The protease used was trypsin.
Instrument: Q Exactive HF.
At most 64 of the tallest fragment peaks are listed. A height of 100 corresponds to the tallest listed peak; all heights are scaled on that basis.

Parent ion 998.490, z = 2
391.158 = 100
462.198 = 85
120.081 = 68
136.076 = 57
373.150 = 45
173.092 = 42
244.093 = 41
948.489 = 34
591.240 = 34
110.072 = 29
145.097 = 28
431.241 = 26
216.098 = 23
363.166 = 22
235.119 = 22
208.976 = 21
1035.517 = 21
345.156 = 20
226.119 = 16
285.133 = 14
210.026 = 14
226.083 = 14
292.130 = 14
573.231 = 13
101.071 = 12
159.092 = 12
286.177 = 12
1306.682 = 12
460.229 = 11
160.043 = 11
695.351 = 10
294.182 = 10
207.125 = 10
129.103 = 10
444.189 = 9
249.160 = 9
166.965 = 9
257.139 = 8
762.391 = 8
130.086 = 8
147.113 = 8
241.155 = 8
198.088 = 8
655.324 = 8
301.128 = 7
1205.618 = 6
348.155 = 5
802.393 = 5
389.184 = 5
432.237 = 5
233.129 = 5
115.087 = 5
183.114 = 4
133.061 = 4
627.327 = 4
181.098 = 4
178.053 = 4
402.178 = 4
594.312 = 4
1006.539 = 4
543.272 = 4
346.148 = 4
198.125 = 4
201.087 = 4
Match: [Formyl]-NTFAEVTGLSPGVTYHFK, 0.80; or NT[Formyl]FAEVTGLSPGVTYHFK, 0.10
The site of the modification is ambiguous.
Precursor neutral mass: 1994.965 Da
Interpreted peaks, taking the likeliest candidate: 147.113: y1+, 294.182: y2+, 431.241: y3+, 594.312: y4+, 695.351: y5+, 948.489: y8+, 1035.517: y9+, 1205.618: y11+, 1306.682: y12+, 244.093: b2+, 391.158: b3+, 462.198: b4+, 591.240: b5+, 129.103: y1-H2O+, 130.086: y1-NH3+, 226.083: b2-H2O+, 373.150: b3-H2O+, 444.189: b4-H2O+, 573.231: b5-H2O+, 216.098: a2+, 363.166: a3+, 173.092: AE-CO internal, 201.087: AE internal, 257.139: HF-CO internal, 285.133: HF internal, 301.128: YH internal, 348.155: FAE internal, 402.178: TYH internal, 655.324: PGVTYH internal, 110.072: imm. H, 120.081: imm. F, 136.076: imm. Y